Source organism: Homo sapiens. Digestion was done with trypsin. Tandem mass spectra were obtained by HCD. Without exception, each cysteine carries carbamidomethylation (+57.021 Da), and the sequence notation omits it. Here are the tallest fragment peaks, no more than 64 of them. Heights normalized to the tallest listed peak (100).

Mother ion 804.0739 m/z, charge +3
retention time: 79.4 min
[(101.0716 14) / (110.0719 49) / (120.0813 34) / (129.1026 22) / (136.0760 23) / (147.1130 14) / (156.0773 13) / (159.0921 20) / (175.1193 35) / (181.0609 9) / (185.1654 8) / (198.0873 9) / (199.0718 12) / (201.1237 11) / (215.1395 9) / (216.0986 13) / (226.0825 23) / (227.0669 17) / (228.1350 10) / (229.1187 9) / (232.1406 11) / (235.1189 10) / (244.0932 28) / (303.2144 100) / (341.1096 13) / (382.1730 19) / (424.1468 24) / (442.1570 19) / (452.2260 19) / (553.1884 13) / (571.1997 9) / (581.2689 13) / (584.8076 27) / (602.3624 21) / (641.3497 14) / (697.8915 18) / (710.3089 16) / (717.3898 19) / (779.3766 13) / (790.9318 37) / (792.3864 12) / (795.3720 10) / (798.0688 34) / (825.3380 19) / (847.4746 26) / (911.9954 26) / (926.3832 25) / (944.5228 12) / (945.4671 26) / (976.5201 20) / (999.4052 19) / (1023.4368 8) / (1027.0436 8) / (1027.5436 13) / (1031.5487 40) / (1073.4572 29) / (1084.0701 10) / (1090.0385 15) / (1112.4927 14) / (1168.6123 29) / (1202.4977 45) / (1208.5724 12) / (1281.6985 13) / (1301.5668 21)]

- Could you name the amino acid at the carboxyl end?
  Arginine, i.e. R.

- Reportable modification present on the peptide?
  No modifications to list.

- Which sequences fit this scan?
  QDNTEELWLLHSNIDAIDKR
ID confidence: 0.99

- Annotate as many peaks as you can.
  101.0716 is a1, 110.0719 is Imm-H, 159.0921 is Imm-W, 175.1193 is y1, 201.1237 is ID-CO internal, 216.0986 is a2, 226.0825 is b2-H2O, 227.0669 is b2-NH3, 228.1350 is NI internal, 229.1187 is ID internal, 244.0932 is b2, 303.2144 is y2, 341.1096 is b3-NH3, 442.1570 is b4-NH3, 452.2260 is LHSN internal, 571.1997 is b5-NH3, 584.8076 is y10^2, 602.3624 is y5, 641.3497 is y11^2, 697.8915 is y12^2, 717.3898 is y6, 790.9318 is y13^2, 798.0688 is prec-H2O^3, 847.4746 is y14^2, 911.9954 is y15^2, 944.5228 is y8, 976.5201 is y16^2, 999.4052 is b8-NH3, 1027.0436 is y17^2, 1027.5436 is y17^2 iso1, 1031.5487 is y9, 1084.0701 is y18^2, 1112.4927 is b9-NH3, 1168.6123 is y10, 1281.6985 is y11

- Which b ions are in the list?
  b2.

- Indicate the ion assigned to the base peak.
  The ion y2 accounts for m/z 303.2144: the last 2 residues (KR), charge 1+.